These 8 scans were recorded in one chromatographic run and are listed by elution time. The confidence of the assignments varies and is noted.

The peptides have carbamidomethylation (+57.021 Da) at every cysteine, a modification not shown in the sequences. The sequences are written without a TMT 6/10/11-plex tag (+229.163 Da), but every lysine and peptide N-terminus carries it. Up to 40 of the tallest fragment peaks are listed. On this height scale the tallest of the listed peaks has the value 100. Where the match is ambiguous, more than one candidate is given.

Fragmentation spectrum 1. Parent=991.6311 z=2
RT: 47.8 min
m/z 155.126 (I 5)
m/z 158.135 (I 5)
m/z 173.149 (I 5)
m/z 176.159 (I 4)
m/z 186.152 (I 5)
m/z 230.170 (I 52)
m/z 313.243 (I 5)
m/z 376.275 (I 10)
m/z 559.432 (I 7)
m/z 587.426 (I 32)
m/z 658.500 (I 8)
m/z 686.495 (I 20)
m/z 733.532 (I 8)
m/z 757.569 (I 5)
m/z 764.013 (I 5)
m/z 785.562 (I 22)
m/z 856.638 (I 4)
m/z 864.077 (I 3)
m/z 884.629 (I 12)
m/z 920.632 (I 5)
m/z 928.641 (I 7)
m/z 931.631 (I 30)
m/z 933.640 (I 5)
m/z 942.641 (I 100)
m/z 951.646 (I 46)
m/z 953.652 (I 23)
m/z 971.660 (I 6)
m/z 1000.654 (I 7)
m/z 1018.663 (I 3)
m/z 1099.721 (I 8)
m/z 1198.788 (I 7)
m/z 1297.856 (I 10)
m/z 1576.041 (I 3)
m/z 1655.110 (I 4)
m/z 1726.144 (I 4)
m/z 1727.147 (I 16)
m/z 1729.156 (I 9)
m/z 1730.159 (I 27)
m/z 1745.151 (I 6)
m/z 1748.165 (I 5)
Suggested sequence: KVVVS(ph)PTKK (prob. 0.95)
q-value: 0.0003 | Protein match: Nucleolin (NCL, P19338)
Ions assigned:
230.170 → cleaved tag
376.275 → y1
559.432 → a1
587.426 → b1
658.500 → a2
686.495 → b2
733.532 → y2
757.569 → a3
785.562 → b3
856.638 → a4
884.629 → b4
931.631 → y4
942.641 → p-H3PO4(2+)
953.652 → b5-H3PO4
1000.654 → y5-H3PO4
1099.721 → y6-H3PO4
1198.788 → y7-H3PO4
1297.856 → y8-H3PO4

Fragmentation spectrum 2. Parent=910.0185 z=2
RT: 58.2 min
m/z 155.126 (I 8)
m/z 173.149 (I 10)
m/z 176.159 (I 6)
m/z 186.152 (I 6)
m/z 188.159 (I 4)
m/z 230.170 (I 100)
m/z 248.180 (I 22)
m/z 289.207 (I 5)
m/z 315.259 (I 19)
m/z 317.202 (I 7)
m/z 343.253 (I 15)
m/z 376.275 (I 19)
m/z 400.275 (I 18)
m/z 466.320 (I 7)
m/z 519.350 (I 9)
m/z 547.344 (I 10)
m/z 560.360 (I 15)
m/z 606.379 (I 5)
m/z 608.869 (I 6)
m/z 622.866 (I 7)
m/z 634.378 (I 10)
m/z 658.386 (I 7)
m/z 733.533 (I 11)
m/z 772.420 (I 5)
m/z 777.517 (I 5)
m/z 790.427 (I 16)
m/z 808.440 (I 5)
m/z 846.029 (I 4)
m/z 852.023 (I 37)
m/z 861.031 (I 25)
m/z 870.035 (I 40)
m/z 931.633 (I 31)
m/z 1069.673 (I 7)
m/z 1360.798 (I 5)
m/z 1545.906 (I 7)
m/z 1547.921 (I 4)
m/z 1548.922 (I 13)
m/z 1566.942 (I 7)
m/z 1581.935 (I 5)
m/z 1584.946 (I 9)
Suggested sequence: LGFSSS(ph)PTKK (prob. 0.85); alternatively LGFSS(ph)SPTKK (prob. 0.10)
Too few site-determining ions to place the modification firmly.
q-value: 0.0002 | Protein match: Protein AHNAK2 (AHNAK2, Q8IVF2)
Ions assigned, taking the likeliest candidate:
230.170 → cleaved tag
315.259 → a1
343.253 → b1
376.275 → y1
400.275 → b2
519.350 → a3
547.344 → b3
606.379 → a4
634.378 → b4
733.533 → y2
790.427 → b6-H3PO4
861.031 → p-H3PO4(2+)
931.633 → y4

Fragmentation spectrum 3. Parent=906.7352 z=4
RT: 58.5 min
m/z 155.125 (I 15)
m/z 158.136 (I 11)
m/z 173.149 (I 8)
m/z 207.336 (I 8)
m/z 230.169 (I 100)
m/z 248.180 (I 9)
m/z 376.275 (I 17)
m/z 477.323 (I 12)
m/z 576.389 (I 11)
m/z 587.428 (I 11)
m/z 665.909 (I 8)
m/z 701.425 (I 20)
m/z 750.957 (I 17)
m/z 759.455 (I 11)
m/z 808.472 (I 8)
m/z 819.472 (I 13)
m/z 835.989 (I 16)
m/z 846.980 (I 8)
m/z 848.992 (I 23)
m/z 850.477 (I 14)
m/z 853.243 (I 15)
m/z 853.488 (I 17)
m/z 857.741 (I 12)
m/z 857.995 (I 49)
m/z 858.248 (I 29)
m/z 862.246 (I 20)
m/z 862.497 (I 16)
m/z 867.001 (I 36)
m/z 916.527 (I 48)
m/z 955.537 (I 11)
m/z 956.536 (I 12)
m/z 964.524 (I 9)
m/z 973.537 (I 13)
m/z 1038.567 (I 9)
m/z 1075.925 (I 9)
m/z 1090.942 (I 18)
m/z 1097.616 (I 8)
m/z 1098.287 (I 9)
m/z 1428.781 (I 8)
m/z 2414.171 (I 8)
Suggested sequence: KES(ph)KEEETS(ph)IDVAGKPNEVTK (prob. 0.45); alternatively KES(ph)KEEET(ph)SIDVAGKPNEVTK (prob. 0.35); alternatively KESKEEET(ph)S(ph)IDVAGKPNEVTK (prob. 0.20)
Too few site-determining ions to place the modification firmly.
Protein match: Monocarboxylate transporter 1 (SLC16A1, P53985)
Ions assigned, taking the likeliest candidate:
230.169 → cleaved tag
376.275 → y1
477.323 → y2
576.389 → y3
587.428 → b1
665.909 → y8(2+)
701.425 → y9(2+)
750.957 → y10(2+)
808.472 → y11(2+)
819.472 → y5
916.527 → y6

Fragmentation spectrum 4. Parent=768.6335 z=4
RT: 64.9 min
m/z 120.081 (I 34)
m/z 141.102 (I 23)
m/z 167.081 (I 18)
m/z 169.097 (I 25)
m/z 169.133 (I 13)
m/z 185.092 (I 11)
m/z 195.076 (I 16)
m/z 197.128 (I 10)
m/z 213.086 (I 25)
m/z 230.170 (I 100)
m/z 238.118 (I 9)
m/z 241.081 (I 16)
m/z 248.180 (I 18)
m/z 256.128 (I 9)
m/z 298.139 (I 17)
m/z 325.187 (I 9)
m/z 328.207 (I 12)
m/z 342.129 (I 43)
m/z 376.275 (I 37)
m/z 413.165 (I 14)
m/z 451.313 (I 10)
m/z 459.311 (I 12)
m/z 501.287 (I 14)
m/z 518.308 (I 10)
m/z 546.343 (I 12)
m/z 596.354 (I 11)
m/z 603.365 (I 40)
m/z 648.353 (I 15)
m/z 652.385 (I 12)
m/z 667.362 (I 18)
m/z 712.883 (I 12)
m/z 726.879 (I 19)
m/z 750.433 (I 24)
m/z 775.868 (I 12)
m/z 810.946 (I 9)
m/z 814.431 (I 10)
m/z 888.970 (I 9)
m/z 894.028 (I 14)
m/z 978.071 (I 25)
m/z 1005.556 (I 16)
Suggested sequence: TTS(ph)FAESCKPVQQPSAFGSM(ox)K (prob. 0.35); alternatively TT(ph)SFAESCKPVQQPSAFGSM(ox)K (prob. 0.25); alternatively T(ph)TSFAESCKPVQQPSAFGSM(ox)K (prob. 0.20); alternatively TTSFAES(ph)CKPVQQPSAFGSM(ox)K (prob. 0.10)
Too few site-determining ions to place the modification firmly.
Protein match: Glycogen synthase kinase-3 beta (GSK3B, P49841)
Ions assigned, taking the likeliest candidate:
120.081 → immonium F
230.170 → cleaved tag
238.118 → internal PSA-H2O
256.128 → internal PSA
325.187 → internal PVQ
376.275 → y1
459.311 → y2-CH4SO
501.287 → b3-H3PO4
546.343 → y3-CH4SO
603.365 → y4-CH4SO
648.353 → b4-H3PO4
667.362 → y4
726.879 → b9-H3PO4(2+)
750.433 → y5-CH4SO
775.868 → b9(2+)
814.431 → y5
888.970 → b12-H3PO4(2+)
1005.556 → y8-CH4SO

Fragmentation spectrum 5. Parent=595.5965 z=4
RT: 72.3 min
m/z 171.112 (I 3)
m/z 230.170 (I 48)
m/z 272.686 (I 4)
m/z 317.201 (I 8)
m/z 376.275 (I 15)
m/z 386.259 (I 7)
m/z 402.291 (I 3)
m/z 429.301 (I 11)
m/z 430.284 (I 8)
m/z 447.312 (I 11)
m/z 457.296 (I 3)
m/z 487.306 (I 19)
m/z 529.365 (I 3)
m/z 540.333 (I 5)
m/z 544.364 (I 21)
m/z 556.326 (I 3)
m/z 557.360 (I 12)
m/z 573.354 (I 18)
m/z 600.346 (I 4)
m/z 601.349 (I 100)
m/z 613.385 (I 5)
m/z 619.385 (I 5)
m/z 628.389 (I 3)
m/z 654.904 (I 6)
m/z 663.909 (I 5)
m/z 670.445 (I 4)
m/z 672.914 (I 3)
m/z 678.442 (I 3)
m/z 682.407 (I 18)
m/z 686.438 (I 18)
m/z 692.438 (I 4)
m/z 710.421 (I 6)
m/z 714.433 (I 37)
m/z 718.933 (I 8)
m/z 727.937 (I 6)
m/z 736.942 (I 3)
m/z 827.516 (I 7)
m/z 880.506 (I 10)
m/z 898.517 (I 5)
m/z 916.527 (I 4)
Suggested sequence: SLGNILQAKPTSS(ph)PAK (prob. 0.85); alternatively SLGNILQAKPTS(ph)SPAK (prob. 0.05)
Too few site-determining ions to place the modification firmly.
Protein match: Treacle protein (TCOF1, Q13428)
Ions assigned, taking the likeliest candidate:
171.112 → internal LG
230.170 → cleaved tag
272.686 → y3(2+)
317.201 → b1
376.275 → y1
402.291 → a2
429.301 → y2-H2O
430.284 → b2
447.312 → y2
487.306 → b3
544.364 → y3
557.360 → internal QAK
573.354 → a4
601.349 → b4
613.385 → y4-H3PO4
628.389 → y8-H3PO4(2+)
663.909 → y9-H3PO4(2+)
670.445 → internal LQAK
686.438 → a5
692.438 → b9(2+)
714.433 → b5
727.937 → y10-H3PO4(2+)
827.516 → b6
898.517 → y7-H3PO4

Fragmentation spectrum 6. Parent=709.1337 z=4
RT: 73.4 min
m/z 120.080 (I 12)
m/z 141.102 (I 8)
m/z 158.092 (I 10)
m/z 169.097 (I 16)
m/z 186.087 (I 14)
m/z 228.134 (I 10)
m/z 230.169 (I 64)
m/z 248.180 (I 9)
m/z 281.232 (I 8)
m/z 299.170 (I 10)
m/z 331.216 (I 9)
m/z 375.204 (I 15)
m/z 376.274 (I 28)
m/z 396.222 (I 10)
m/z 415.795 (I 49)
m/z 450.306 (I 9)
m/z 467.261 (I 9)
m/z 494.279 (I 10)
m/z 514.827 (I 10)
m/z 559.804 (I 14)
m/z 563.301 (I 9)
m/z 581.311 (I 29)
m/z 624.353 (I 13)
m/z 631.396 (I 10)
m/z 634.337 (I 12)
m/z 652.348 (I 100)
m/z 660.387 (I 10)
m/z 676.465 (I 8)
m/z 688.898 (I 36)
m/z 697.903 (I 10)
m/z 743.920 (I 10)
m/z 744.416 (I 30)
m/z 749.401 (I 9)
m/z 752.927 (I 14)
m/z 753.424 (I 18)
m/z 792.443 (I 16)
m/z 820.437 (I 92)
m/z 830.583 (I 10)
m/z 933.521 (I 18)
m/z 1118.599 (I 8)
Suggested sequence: TYSAPAINAIQGGSFES(ph)PKK (prob. 0.99)
Protein match: Oxysterol-binding protein-related protein 3 (OSBPL3, Q9H4L5)
Ions assigned:
120.080 → immonium F
141.102 → internal AP-CO
158.092 → internal NA-CO
169.097 → internal AP
186.087 → internal NA
228.134 → internal IN
230.169 → cleaved tag
299.170 → internal AIN
331.216 → b1
376.274 → y1
396.222 → internal PAIN
415.795 → y3(2+)
450.306 → y4-H3PO4(2+)
467.261 → internal PAINA
494.279 → b2
514.827 → y5-H3PO4(2+)
563.301 → b3-H2O
581.311 → b3
624.353 → a4
634.337 → y13(3+)
652.348 → b4
660.387 → y8-H3PO4(2+)
688.898 → y9-H3PO4(2+)
749.401 → b5
752.927 → y10-H3PO4(2+)
753.424 → y10-H3PO4(2+) isotope
792.443 → a6
820.437 → b6
830.583 → y3
933.521 → b7
1118.599 → b9

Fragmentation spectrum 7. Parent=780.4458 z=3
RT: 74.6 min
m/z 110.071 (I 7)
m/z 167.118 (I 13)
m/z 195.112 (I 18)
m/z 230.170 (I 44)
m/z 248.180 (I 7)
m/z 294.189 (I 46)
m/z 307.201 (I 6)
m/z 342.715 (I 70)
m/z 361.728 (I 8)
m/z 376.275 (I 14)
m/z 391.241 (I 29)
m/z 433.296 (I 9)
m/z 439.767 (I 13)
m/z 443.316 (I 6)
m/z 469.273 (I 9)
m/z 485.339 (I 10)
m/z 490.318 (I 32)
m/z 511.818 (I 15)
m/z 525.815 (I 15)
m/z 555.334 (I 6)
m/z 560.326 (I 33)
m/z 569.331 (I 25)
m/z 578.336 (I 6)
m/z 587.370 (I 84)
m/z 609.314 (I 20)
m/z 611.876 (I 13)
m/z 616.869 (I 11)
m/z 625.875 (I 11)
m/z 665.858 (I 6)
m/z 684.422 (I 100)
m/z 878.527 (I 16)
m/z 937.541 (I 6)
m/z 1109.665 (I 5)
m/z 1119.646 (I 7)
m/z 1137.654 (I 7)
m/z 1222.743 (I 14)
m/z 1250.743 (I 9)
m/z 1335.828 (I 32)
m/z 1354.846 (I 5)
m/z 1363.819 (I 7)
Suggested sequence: VRPAS(ph)TGGLSLLPPPPGGK (prob. 0.95); alternatively VRPAST(ph)GGLSLLPPPPGGK (prob. 0.05)
Too few site-determining ions to place the modification firmly.
Protein match: Adaptin ear-binding coat-associated protein 2 (NECAP2, Q9NVZ3)
Ions assigned, taking the likeliest candidate:
167.118 → internal PP-CO
195.112 → internal PP
230.170 → cleaved tag
294.189 → y4(2+)
342.715 → y5(2+)
361.728 → b5-H3PO4(2+)
376.275 → y1
391.241 → y6(2+)
433.296 → y2
439.767 → y7(2+)
469.273 → b8-H3PO4(2+)
485.339 → b2
490.318 → y3
525.815 → b9-H3PO4(2+)
569.331 → b10-H3PO4(2+)
587.370 → y4
609.314 → b10-H2O(2+)
625.875 → b11-H3PO4(2+)
665.858 → b11-H2O(2+)
684.422 → y5
878.527 → y7
937.541 → b8-H3PO4
1137.654 → b10-H3PO4
1250.743 → b11-H3PO4
1363.819 → b12-H3PO4

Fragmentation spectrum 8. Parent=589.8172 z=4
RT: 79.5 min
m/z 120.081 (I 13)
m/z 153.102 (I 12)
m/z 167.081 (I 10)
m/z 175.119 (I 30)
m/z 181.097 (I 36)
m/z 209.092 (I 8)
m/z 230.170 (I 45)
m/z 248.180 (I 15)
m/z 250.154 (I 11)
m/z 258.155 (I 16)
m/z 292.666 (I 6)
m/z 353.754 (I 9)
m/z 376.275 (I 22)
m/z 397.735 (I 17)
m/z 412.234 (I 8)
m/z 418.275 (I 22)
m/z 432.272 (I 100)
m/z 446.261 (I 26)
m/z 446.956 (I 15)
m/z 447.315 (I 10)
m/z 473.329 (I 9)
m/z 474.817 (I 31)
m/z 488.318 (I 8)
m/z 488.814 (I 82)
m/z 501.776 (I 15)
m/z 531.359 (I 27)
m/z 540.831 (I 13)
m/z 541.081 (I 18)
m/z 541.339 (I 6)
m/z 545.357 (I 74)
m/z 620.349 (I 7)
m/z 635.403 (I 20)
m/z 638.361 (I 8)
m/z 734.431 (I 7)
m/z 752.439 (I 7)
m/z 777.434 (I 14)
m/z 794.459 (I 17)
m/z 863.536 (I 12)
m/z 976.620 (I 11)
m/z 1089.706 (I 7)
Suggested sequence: KFELLPT(ph)PPLS(ph)PSRR (prob. 0.85); alternatively anything else (prob. 0.15)
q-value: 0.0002 | Protein match: Myc proto-oncogene protein (MYC, P01106)
Ions assigned:
120.081 → immonium F
175.119 → y1
230.170 → cleaved tag
258.155 → y4(2+)
292.666 → y5-H3PO4(2+)
397.735 → y7-H3PO4(2+)
432.272 → b3(2+)
446.261 → y8-H3PO4(2+)
488.814 → b4(2+)
545.357 → b5(2+)
635.403 → b7-H3PO4(2+)
794.459 → y7-H3PO4
863.536 → b3
976.620 → b4
1089.706 → b5

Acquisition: This sample is of Homo sapiens origin. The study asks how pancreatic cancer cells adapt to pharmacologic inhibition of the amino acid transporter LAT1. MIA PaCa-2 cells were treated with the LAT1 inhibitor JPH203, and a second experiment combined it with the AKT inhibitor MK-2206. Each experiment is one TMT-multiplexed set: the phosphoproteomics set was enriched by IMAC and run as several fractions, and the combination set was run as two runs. Digestion protease: trypsin. Acquired on Q Exactive.